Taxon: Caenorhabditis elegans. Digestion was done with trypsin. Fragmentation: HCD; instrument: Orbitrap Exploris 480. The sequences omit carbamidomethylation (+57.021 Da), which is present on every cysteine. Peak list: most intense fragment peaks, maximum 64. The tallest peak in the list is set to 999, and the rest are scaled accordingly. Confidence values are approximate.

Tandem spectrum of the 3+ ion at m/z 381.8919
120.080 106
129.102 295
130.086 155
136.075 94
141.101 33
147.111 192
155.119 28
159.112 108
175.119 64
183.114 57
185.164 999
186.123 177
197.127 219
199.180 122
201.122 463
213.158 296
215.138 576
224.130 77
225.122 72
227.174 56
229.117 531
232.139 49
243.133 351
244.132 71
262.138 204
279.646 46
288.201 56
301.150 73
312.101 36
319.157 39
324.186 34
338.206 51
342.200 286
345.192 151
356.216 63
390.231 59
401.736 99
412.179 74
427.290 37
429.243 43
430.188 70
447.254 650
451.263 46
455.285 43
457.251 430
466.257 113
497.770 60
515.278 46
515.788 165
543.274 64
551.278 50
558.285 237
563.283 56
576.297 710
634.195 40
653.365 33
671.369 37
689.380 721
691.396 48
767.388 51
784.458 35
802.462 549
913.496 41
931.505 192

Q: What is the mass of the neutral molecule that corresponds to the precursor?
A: Result 1142.654 Da; calc: (m/z − 1.00728) × 3.

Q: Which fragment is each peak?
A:
* 147.111 = y1
* 262.138 = y2
* 390.231 = y3
* 447.254 = y4
* 224.130 = y4²⁺
* 576.297 = y5
* 689.380 = y6
* 345.192 = y6²⁺
* 802.462 = y7
* 401.736 = y7²⁺
* 931.505 = y8
* 466.257 = y8²⁺
* 515.788 = y9²⁺
* 213.158 = b2
* 342.200 = b3
* 455.285 = b4
* 129.102 = y1-H2O
* 130.086 = y1-NH3
* 244.132 = y2-H2O
* 429.243 = y4-H2O
* 558.285 = y5-H2O
* 279.646 = y5-H2O²⁺
* 671.369 = y6-H2O
* 784.458 = y7-H2O
* 913.496 = y8-H2O
* 457.251 = y8-H2O²⁺
* 324.186 = b3-H2O
* 185.164 = a2
* 427.290 = a4
* 186.123 = internal-GK
* 199.180 = internal-LL-CO
* 201.122 = internal-VE-CO
* 215.138 = internal-EL-CO
* 225.122 = internal-EL-H2O
* 227.174 = internal-LL
* 229.117 = internal-VE
* 243.133 = internal-EL
* 301.150 = internal-GKD
* 338.206 = internal-ELL-H2O
* 356.216 = internal-ELL
* 430.188 = internal-EGKD

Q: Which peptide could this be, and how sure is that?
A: IVELLEGKDK
Conf.: near certain

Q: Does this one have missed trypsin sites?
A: The missed-cleavage count is 1, with no cut after K8.

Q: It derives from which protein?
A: Glutathione-independent glyoxalase DJR-1.1 (djr-1.1, P90994), residues 166 to 175.

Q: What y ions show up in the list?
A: y1, y2, y3, y4, y5, y6, y7, y8 and y9.